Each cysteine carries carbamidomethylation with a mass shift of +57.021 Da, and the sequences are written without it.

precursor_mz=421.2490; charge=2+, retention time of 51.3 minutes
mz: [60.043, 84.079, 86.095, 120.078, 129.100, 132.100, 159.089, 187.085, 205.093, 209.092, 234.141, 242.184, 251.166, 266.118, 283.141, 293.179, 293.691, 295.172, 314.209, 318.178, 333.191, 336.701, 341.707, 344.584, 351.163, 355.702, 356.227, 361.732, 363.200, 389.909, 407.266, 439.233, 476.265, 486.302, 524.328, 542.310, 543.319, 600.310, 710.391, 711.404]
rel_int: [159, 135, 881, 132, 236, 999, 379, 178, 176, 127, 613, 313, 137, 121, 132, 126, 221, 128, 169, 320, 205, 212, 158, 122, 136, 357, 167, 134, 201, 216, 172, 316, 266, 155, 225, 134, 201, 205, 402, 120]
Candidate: LKNPAWL
Match probability: 90%
Alternative assignments: none close
PTMs: none; Elemental formula: C41H64N10O9; Theoretical neutral mass: 840.4858 Da; Explained intensity: 42%; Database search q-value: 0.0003; Measured neutral mass: 840.483 Da; Residues the ladder does not order: L1-K2, P4-A5
Interpreted peaks: 132.100 y1, 318.178 y2, 600.310 y5, 242.184 b2, 356.227 b3, 710.391 b6, 355.702 b6++, 84.079 K-NH3 immonium, 86.095 L/I immonium, 159.089 W immonium

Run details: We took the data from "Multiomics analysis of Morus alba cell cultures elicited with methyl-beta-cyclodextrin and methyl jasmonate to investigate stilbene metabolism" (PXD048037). In terms of species, the sample is from Morus alba. Conditions of this sample: material: suspension culture cells; extract: total protein, phenol extraction, tryptic digest; treatment: control (unelicited); time: 72 h. The digestion used trypsin. For these measurements the instrument was 6550 iFunnel Q-TOF LC/MS and fragmentation was done by CID.